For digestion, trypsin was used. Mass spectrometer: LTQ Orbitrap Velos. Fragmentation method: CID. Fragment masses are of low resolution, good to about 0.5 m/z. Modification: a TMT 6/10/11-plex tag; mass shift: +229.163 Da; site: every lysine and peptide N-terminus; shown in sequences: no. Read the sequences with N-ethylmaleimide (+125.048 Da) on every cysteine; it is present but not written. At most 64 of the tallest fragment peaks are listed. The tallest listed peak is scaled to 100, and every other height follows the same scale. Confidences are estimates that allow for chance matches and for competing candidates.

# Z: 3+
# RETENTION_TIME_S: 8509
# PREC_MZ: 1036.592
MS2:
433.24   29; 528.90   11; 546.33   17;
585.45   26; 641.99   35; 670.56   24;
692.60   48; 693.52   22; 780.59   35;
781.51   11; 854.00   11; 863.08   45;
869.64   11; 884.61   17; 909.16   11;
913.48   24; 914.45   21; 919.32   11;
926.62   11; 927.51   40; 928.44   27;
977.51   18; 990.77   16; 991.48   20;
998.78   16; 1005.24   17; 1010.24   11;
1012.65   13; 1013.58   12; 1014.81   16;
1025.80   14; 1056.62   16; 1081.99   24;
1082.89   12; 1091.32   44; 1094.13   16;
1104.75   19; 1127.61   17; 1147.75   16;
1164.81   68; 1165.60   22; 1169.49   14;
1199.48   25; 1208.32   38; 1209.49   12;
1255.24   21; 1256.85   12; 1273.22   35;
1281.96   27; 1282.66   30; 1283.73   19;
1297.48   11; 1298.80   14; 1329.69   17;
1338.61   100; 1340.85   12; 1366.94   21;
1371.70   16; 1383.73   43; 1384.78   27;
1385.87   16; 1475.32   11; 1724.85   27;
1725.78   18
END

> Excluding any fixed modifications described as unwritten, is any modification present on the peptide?
Nope.

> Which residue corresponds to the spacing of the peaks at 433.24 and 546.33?
The peaks are 113.09 apart, matching leucine or isoleucine (L/I) with residue mass 113.08.

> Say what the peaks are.
433.24	y2 +GK
546.33	y3 +L
780.59	y5 +SF
927.51	y6 +F
1127.61	y8 +SL
1256.85	y9 +E
1724.85	y13
863.08	y13^2+
913.48	y14^2+ +T
1056.62	b8
528.90	b8^2+
1169.49	b9 +L
585.45	b9^2+
1282.66	b10 +L
641.99	b10^2+
1383.73	b11 +T
692.60	b11^2+
869.64	b14^2+ +PQE
926.62	b15^2+ +N
991.48	b16^2+ +E
1091.32	b18^2+ +SL
1164.81	b19^2+ +F
1208.32	b20^2+ +S
1281.96	b21^2+ +F
1338.61	b22^2+ +L
1366.94	b23^2+ +G
781.51	y5 isotope
928.44	y6 isotope
1283.73	b10 isotope
1384.78	b11 isotope
1725.78	y13 isotope

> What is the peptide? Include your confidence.
RVTNVGSLLLTPQENESLFSFLGK
Conf.: 99%

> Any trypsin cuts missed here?
Yes, 1; the enzyme did not cut after R1.

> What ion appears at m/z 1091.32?
That peak, m/z 1091.32, is b18^2+: the first 18 residues (RVTNVGSLLLTPQENESL), charge 2+.

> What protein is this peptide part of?
Actin nucleation-promoting factor WASL (Wasl, Q91YD9), residues 10 to 33.